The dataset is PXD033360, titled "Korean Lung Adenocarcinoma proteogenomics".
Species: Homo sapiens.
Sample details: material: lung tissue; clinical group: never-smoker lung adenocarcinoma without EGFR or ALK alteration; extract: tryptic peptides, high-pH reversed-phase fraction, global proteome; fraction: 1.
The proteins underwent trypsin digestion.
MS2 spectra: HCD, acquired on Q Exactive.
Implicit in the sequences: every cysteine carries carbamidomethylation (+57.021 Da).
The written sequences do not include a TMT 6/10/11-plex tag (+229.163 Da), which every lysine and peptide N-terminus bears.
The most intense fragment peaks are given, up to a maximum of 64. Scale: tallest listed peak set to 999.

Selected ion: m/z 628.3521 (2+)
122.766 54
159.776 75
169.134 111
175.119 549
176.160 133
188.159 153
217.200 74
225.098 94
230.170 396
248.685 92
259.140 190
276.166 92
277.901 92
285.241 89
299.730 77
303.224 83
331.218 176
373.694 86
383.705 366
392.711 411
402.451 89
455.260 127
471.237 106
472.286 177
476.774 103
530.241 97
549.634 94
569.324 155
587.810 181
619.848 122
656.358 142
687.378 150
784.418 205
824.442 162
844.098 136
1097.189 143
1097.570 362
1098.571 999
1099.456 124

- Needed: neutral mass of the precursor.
  First m/z − 1.00728, then × 2: 1254.690 Da.

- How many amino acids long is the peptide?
  9 residues.

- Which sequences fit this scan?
  TTHSQPVTR
Probability correct: 99%
Other possibilities: none

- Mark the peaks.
  175.12  y1
225.10  internal-HS
230.17  tag ion
259.14  y2-NH3
276.17  y2
303.22  a1
331.22  b1
383.71  b5-H2O 2+
392.71  b5 2+
455.26  y4-NH3
472.29  y4
569.32  b3
656.36  b4
687.38  y6
784.42  b5
824.44  y7

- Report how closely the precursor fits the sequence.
  The calculated m/z equals 628.3514; accordingly, the error equals +1.0 ppm.

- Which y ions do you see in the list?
  y1, y2, y4, y6 and y7.

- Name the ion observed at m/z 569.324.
  The peak at m/z 569.324 is assigned to b3, which represents the first 3 residues (TTH), charge 1+.

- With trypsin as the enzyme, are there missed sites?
  There are none.